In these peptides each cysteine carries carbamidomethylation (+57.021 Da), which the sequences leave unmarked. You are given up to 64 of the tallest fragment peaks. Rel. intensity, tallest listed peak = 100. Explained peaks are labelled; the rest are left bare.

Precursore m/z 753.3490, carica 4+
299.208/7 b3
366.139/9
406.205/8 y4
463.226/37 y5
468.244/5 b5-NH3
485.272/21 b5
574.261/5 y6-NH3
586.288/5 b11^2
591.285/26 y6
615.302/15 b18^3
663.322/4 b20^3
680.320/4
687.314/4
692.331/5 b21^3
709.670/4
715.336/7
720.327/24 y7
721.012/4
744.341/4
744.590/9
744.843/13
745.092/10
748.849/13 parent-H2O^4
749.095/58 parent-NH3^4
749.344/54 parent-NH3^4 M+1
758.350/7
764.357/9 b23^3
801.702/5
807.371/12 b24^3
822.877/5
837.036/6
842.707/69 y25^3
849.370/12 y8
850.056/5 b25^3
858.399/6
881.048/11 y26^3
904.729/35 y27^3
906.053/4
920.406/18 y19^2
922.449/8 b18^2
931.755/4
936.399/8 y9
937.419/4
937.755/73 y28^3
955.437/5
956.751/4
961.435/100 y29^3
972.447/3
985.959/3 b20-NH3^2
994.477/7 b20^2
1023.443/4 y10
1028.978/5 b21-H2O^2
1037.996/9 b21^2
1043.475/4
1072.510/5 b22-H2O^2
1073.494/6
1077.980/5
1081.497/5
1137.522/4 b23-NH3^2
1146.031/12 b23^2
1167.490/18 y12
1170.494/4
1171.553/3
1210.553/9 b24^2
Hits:
- KAVADTRDQADGSRASVDSGSSEEQGGSSR [highly likely, 90%]
Chemical formula: C115H192N42O53
Theoretical neutral mass: 3009.3620 Da
Mass error: +1.6 ppm
Explained intensity: 83%
Cleavages seen: 14 of 29
From protein: Polymeric immunoglobulin receptor (PIGR, P01833)
Position in protein: 609-638
Species: Homo sapiens
Order not fixed by the main ion series: T6-D11, G12-D18, S19-G20, G27-R30

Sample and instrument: The sample was taken from Homo sapiens. Breast milk peptide extracts analysed by HPLC-high resolution MS/MS on a Q Exactive instrument; peptides matched to bovine milk proteins. Experimental condition: material: breast milk. Peptide fragmentation: HCD.